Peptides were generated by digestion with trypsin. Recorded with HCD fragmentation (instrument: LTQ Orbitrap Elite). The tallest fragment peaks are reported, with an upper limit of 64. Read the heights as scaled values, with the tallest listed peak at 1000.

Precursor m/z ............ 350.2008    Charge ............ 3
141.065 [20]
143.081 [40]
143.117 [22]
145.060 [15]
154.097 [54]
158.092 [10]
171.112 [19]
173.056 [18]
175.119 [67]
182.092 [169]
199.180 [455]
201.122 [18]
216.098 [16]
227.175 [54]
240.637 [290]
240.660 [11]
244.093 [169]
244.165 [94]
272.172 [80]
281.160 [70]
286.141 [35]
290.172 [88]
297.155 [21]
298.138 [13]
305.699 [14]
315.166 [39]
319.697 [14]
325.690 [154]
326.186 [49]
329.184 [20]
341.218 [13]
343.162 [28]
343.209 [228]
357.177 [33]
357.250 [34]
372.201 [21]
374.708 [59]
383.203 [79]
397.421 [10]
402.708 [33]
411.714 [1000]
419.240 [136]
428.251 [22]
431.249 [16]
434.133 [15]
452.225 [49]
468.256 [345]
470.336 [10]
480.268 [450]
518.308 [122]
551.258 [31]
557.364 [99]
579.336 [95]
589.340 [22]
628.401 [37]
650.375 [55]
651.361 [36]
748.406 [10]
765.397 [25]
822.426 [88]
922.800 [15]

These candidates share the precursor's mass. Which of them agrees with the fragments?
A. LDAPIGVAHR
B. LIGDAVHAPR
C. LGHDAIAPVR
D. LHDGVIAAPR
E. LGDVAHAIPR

LIGDAVHAPR, choice B.

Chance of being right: 99%
Annotation: 411.714: y8++, 199.180: a2, 480.268: y4, 468.256: y9++, 240.637: y4++, 343.209: y3, 244.093: int(GDA), 325.690: y6++, 579.336: y5, 822.426: y8, 290.172: y5++, 272.172: y2, 383.203: y7++, 175.119: y1, 650.375: y6, 227.175: b2, 326.186: y3-NH3, 286.141: int(IGD), 357.177: int(IGDA), 402.708: y8-H2O++, 343.162: int(GDAV), 765.397: y7, 143.117: int(IG-CO), 171.112: int(IG), 173.056: int(GD), 145.060: int(GD-CO), 158.092: y1-NH3